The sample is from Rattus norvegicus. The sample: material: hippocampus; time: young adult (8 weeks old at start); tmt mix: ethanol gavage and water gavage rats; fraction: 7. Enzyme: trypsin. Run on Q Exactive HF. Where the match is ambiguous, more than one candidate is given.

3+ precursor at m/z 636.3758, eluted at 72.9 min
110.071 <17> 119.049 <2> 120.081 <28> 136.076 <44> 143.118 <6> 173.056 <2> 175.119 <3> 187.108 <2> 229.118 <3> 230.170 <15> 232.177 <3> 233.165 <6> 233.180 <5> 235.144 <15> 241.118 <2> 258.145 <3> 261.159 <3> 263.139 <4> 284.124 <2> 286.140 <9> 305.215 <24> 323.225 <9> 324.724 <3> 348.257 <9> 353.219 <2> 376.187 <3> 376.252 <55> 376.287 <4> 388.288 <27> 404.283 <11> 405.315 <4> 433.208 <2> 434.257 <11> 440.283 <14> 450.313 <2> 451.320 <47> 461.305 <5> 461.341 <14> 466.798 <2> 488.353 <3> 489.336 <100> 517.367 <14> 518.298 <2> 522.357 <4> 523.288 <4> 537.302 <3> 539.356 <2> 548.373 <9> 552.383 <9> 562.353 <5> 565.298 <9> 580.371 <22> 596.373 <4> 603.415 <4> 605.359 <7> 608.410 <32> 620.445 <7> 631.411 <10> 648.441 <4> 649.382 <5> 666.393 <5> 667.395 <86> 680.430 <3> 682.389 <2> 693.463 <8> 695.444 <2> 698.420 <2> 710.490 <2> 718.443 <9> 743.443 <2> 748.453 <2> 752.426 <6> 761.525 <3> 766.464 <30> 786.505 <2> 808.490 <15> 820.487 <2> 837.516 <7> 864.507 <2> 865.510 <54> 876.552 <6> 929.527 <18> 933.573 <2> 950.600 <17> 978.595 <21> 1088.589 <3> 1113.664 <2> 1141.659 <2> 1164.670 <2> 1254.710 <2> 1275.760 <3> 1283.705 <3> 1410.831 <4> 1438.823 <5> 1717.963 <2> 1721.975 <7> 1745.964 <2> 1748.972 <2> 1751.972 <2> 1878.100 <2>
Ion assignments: 451.320: y1 +K[TMTpro]; 667.395: y3 +SE; 766.464: y4 +V; 929.527: y5 +Y; 693.463: b3 +K[TMTpro]FL; 808.490: b4 +D; 865.510: b5 +G; 978.595: b6 +I; 1141.659: b7 +Y; 562.353: y2-H2O; 649.382: y3-H2O; 748.453: y4-H2O; 405.315: a1; 552.383: a2; 837.516: a5; 950.600: a6; 1113.664: a7; 286.140: internal-LDG; 376.187: internal-FLD; 433.208: internal-FLDG; 120.081: imm. F; 136.076: imm. Y; 305.215: whole tag
Interpretation: K[TMTpro]FLDGIYVSEK[TMTpro] (almost certain, 98%)
Mods: a TMTpro tag on K1 and a TMTpro tag on K11
Share of listed intensity explained: 43%
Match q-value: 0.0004
Observed mass: 1906.106 Da